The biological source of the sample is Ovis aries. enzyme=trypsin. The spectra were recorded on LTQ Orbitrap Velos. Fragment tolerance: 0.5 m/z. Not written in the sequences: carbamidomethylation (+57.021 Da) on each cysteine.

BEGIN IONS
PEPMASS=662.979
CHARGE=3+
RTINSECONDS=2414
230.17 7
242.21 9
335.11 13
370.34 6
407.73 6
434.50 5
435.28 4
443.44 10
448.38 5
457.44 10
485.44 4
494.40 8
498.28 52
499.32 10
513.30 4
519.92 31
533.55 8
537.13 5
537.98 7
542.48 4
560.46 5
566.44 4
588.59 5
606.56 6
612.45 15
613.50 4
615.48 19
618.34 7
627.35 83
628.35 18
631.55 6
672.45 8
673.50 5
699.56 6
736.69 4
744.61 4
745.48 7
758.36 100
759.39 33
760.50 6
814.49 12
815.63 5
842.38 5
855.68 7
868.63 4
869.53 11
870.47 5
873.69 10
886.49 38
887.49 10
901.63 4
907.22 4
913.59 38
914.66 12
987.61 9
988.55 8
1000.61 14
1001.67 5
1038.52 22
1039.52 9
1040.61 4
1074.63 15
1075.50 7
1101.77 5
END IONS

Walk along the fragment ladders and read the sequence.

Precursor record: m/z 662.979 | charge 3+ | neutral mass 1985.915 Da.

y series, read from the C-terminus, starting from water plus a proton (19.018):
y2 335.11: +316.09 = possibly C(+57.02) + R (order not shown)
y3 498.28: +163.17 = Y
y4 627.35: +129.07 = E
y5 758.36: +131.01 = M
y6 886.49: +128.13 = K/Q
y7 987.61: +101.12 = T
y8 1074.63: +87.02 = S
Taking the last y ion from MH+ leaves 912.29 = unidentified residues

b ions, from the N-terminus, starting at a proton (1.007):
b2 242.21: +241.20 = possibly K/Q + L/I (order not shown)
b3 370.34: +128.13 = K/Q
b5 612.45: +242.11 = possibly E + L/I, or K/Q + N (order not shown)
b6 699.56: +87.11 = S
b7 814.49: +114.93 = D
b8 913.59: +99.10 = V
b9 1000.61: +87.02 = S
b10 1101.77: +101.16 = T

Reading, N- to C-terminus: [gap 241.20](K/Q)[gap 242.11]SDVST(K/Q)MEY[gap 316.09] (unresolved stretches are given as masses).

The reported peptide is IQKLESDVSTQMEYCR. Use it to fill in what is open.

The gap of 241.20 is IQ, calculated 241.143.
The gap of 242.11 is LE, calculated 242.127.
The gap of 316.09 is C[Carbamidomethyl]R, calculated 316.132.
Its calculated mass is 1985.919 Da, and the precursor gives 1985.915.

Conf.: 0.99
Fragment assignments:
  242.21 b2
  335.11 y2
  370.34 b3
  457.44 b8++
  494.40 y7++
  498.28 y3
  499.32 y3 13C
  537.98 y8++
  612.45 b5
  613.50 b5 13C
  615.48 b11++
  627.35 y4
  628.35 y4 13C
  699.56 b6
  745.48 b13++
  758.36 y5
  759.39 y5 13C
  814.49 b7
  815.63 b7 13C
  873.69 y14++
  886.49 y6
  887.49 y6 13C
  907.22 b15++
  913.59 b8
  914.66 b8 13C
  987.61 y7
  1000.61 b9
  1001.67 b9 13C
  1074.63 y8
  1075.50 y8 13C
  1101.77 b10